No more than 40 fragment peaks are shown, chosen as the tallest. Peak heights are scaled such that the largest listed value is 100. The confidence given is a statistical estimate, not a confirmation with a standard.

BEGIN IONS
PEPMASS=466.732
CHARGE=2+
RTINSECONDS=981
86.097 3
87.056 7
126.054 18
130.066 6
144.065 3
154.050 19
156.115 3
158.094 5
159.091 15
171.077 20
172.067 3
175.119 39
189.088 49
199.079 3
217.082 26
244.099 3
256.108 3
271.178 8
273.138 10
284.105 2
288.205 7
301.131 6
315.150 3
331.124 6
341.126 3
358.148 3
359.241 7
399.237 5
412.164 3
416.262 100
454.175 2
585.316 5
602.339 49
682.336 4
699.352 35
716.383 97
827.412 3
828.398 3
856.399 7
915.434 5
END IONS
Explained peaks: 175.119 [y1], 288.205 [y2], 359.241 [y3], 416.262 [y4], 602.339 [y5], 716.383 [y6], 217.082 [b2], 331.124 [b3], 158.094 [y1-NH3], 271.178 [y2-NH3], 399.237 [y4-NH3], 585.316 [y5-NH3], 699.352 [y6-NH3], 827.412 [y7-H2O], 828.398 [y7-NH3], 189.088 [a2], 301.131 [internal NW], 86.097 [immonium L/I], 87.056 [immonium N], 159.091 [immonium W]
Top candidate: SENWGALR
Assignment confidence: 99%
Chemical formula: C40H61N13O13; Monoisotopic mass: 931.4512 Da; Cleavages seen: 6 of 7; Taxon: Bos taurus; Stretches of unproven order: S1-E2

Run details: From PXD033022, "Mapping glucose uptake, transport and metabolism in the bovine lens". The sample was taken from Bos taurus. Digestion of the proteins employed trypsin. Instrument: TripleTOF 5600.